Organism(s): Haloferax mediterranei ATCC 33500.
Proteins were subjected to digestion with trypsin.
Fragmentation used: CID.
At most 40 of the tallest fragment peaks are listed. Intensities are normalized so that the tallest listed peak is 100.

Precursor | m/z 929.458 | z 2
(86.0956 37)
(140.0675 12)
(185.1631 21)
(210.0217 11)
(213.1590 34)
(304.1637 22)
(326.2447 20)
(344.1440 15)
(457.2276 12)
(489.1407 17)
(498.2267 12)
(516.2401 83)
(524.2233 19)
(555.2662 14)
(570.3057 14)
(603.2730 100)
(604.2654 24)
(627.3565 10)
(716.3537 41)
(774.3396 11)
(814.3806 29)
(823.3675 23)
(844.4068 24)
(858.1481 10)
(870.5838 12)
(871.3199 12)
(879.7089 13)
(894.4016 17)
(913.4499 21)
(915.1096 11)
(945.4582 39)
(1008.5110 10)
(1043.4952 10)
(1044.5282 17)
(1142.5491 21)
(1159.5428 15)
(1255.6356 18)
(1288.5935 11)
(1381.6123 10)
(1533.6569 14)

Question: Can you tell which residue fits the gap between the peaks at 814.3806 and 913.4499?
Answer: The residue mass of valine (V) is 99.0684, which matches the gap of 99.0693.

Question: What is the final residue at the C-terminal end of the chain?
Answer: It is arginine (R).

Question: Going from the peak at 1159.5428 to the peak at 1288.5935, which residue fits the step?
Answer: The interval measures 129.0507 and matches glutamate (E), residue mass 129.0426.

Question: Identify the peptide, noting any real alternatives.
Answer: VLLDEEDVTQLSPDER (prob. 99%)

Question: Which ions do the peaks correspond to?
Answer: imm. L/I = 86.0956, a2+ = 185.1631, b2+ = 213.1590, y2+ = 304.1637, b3+ = 326.2447, internal EDV = 344.1440, internal DEED = 489.1407, y4-H2O+ = 498.2267, y4+ = 516.2401, b5+ = 570.3057, y5+ = 603.2730, y6+ = 716.3537, b7+ = 814.3806, y14++ = 823.3675, y7+ = 844.4068, b8+ = 913.4499, y8+ = 945.4582, y9+ = 1044.5282, b10+ = 1142.5491, y10+ = 1159.5428, b11+ = 1255.6356, y11+ = 1288.5935

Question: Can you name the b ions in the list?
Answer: b2, b3, b5, b7, b8, b10 and b11.